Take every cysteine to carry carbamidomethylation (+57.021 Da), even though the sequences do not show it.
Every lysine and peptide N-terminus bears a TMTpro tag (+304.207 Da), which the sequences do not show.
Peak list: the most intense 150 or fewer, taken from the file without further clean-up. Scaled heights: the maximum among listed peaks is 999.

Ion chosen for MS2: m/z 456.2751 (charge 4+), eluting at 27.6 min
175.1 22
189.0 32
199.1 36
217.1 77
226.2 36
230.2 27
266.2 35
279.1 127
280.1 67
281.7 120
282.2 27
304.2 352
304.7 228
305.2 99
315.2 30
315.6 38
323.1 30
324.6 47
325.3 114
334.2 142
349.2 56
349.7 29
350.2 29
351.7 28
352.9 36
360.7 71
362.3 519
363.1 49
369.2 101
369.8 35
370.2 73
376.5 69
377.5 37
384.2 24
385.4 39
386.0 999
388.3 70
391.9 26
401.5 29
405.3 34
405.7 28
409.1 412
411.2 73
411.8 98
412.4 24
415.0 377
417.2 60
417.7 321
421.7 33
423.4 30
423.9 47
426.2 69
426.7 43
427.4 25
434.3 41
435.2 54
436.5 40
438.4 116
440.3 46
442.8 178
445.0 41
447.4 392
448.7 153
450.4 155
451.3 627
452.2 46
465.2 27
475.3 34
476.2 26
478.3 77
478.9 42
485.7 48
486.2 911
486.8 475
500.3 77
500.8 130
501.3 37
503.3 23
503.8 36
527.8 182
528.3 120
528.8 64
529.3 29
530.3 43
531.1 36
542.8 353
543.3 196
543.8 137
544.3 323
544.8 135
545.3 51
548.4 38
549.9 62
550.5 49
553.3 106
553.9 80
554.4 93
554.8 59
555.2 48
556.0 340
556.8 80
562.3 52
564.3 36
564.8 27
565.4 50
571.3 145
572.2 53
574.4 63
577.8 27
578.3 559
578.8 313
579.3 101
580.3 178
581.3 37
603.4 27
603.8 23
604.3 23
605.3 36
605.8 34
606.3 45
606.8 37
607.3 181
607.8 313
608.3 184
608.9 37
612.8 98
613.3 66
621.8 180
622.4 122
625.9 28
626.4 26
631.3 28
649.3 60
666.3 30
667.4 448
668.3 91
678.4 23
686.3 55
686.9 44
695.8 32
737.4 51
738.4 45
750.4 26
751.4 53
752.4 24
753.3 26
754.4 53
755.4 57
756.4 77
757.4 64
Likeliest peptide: LYRPHLASEK
ID confidence: 99%
Runners-up: none
Explained intensity: 31%
Source protein: Tyrosine-protein kinase BTK (BTK, Q06187)
Residues: 616-625
Species: Homo sapiens
Precursor neutral mass: 1821.071 Da
Residues the ladder does not order: L1-R3, P4-H5
Annotation: y3++ = 334.2, b3++ = 369.2, b7+++ = 386.0, b8+++ or y8+++ = 415.0, y1 = 451.3, y1 isotope = 452.2, b5++ = 486.2, b6++ = 542.8, a2 = 553.3, b7++ = 578.3, y2 = 580.3, b8++ = 622.4, y3 = 667.4, y3 isotope = 668.3, b3 = 737.4

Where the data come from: The sample derives from Homo sapiens. Conditions of this sample: strain: Ramos; material: cells; extract: streptavidin enrichment of probe-labelled proteins (protein-directed ABPP); method: TMT multiplex, MS3, Orbitrap; multiplexed conditions: DMSO or competitors FWG-1A, FWG-1B, FWG-2A, FWG-2B (50 µM, 3 h) followed by alkyne probes FWG-3A, FWG-3B, FWG-4A, FWG-4B (10 µM, 1 h); fraction: 09. The proteins underwent trypsin digestion. The experiment used CID for fragmentation. Expect fragment mass errors of up to 0.5 m/z.